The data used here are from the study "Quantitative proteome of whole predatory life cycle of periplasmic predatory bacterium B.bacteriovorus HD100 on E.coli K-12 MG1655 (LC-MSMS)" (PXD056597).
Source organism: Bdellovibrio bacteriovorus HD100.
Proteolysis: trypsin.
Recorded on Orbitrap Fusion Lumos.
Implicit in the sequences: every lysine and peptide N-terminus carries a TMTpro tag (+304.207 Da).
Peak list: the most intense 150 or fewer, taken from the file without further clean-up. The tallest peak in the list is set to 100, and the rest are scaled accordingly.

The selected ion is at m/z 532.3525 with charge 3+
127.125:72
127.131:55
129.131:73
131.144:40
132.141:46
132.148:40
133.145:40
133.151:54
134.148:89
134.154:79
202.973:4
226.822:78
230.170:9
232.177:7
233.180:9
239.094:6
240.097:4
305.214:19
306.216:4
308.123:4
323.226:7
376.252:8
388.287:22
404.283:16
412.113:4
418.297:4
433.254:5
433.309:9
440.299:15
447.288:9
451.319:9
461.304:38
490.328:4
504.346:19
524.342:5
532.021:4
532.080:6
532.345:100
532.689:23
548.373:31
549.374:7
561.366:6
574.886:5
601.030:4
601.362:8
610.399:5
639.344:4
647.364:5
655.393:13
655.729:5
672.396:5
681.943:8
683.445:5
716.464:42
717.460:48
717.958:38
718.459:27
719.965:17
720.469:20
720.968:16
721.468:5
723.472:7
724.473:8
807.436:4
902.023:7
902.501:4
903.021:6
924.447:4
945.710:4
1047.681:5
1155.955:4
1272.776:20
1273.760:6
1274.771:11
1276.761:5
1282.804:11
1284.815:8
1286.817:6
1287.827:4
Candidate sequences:
#1 AAKPAPK | 99%
Elemental formula: C55[13C]21H130N12[15N]6O17 | Monoisotopic mass: 1594.0388 Da | Share of listed intensity explained: 51% | Cleavages seen: 5 of 6 | Source protein: Uncharacterized protein (Bd2092, Q6MLC1) | Location: 25-31 | Species: Bdellovibrio bacteriovorus | Precursor neutral mass: 1594.036 Da
Fragment ions:
451.319 → y1
548.373 → y2
716.464 → y4
574.886 → y5^2
610.399 → y6^2
376.252 → b1
447.288 → b2
440.299 → b3^2
1047.681 → b5
524.342 → b5^2
433.309 → y1-H2O
305.214 → tag ion
127.125 → reporter
127.131 → reporter
129.131 → reporter
131.144 → reporter
132.141 → reporter
132.148 → reporter
133.145 → reporter
133.151 → reporter
134.148 → reporter
134.154 → reporter
306.216 → tag ion 13C
549.374 → y2 13C